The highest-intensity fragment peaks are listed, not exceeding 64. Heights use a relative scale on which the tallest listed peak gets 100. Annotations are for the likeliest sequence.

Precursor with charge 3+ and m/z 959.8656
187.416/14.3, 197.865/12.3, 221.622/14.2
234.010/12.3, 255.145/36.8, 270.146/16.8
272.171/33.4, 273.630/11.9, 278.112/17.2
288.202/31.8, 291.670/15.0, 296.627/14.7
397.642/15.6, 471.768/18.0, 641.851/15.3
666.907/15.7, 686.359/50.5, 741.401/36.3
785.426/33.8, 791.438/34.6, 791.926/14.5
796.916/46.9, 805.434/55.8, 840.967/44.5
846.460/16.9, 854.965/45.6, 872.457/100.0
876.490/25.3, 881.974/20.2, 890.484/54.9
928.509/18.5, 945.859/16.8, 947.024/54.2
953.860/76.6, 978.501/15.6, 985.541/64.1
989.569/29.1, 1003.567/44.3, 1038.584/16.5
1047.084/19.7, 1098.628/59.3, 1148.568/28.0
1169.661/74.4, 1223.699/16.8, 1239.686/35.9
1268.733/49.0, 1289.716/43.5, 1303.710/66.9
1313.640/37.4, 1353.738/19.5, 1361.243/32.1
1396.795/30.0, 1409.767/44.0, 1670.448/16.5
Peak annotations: 272.171: y2 +PR; 686.359: y7; 785.426: y8 +V; 872.457: y9 +S; 985.541: y10 +L; 1098.628: y11 +L; 1169.661: y12 +A; 1268.733: y13 +V; 1396.795: y14 +Q; 1361.243: y26^2; 641.851: b11^2; 1353.738: b12 +A; 741.401: b13^2 +Q; 805.434: b14^2 +Q; 854.965: b15^2 +V; 890.484: b16^2 +A; 947.024: b17^2 +L; 1003.567: b18^2 +L; 1047.084: b19^2 +S; 1239.686: b24^2; 1303.710: b25^2 +Q; 255.145: y2-NH3; 796.916: b14-NH3^2; 846.460: b15-NH3^2; 881.974: b16-NH3^2; 953.860: precursor-H2O^3; 278.112: internal NY
Candidate sequences:
- RNYPRPSVIAQAQQVALLSVGSAAQPR	99%
Theoretical neutral mass: 2876.5733 Da | Precursor mass error: +0.6 ppm | Share of listed intensity explained: 67% | Cleavages seen: 13 of 26 | From protein: NADH-ubiquinone oxidoreductase-like protein (CTHT_0063510, G0SEF0) | Position in protein: 87-113 | Species: Chaetomium thermophilum | Precursor neutral mass: 2876.575 Da

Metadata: The sample analysed here came from Thermochaetoides thermophila. Experimental condition: material: purified mitochondrial complex I. Proteins were cut into peptides with trypsin. Run on Orbitrap Fusion Lumos, fragmented with HCD.